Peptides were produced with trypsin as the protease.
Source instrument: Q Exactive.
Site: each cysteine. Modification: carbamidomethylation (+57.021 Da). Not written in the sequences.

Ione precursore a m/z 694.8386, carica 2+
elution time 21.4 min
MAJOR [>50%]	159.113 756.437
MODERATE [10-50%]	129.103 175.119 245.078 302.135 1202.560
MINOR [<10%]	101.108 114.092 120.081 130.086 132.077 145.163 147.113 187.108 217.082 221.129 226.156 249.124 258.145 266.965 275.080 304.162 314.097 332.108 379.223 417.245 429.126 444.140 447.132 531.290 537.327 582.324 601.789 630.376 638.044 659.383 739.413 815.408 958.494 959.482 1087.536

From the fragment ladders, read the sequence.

At charge 2+, a precursor m/z of 694.8386 gives a neutral mass of 1387.663 Da.

The y ions, taken from the C-terminus, build up from water plus a proton (19.018):
y1 175.119: +156.101 = R
y2 304.162: +129.043 = E
y3 417.245: +113.083 = L/I
y4 531.290: +114.045 = N
y5 659.383: +128.093 = K
y6 756.437: +97.054 = P
y8 958.494: +202.057 = a mass that would fit D + S
y9 1087.536: +129.042 = E
y10 1202.560: +115.024 = D
Step from the last y ion to MH+: 186.11 = a mass that would fit S + V

Starting from a proton (1.007), the b series reads from the N-terminus:
b2 187.108: +186.101 = a mass that would fit S + V
b3 302.135: +115.027 = D

Putting the steps together: [186.101 Da]DE[202.057 Da]PKNLER. This is not a full sequence. Each L may be isoleucine.

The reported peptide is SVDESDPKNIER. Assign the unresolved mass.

SV accounts for the 186.101 gap (calc. 186.100).
SD accounts for the 202.057 gap (calc. 202.059).
Peptide mass: 1387.658 Da (calculated).

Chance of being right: 99%
Ion assignments: 175.119 y1; 304.162 y2; 417.245 y3; 531.290 y4; 659.383 y5; 756.437 y6; 958.494 y8; 1087.536 y9; 1202.560 y10; 601.789 y10++; 187.108 b2; 302.135 b3; 739.413 y6-NH3; 159.113 a2; 217.082 ES internal; 226.156 PK internal; 245.078 DE internal; 314.097 DES-H2O internal; 332.108 DES internal; 582.324 PKNIE internal; 101.108 immonium K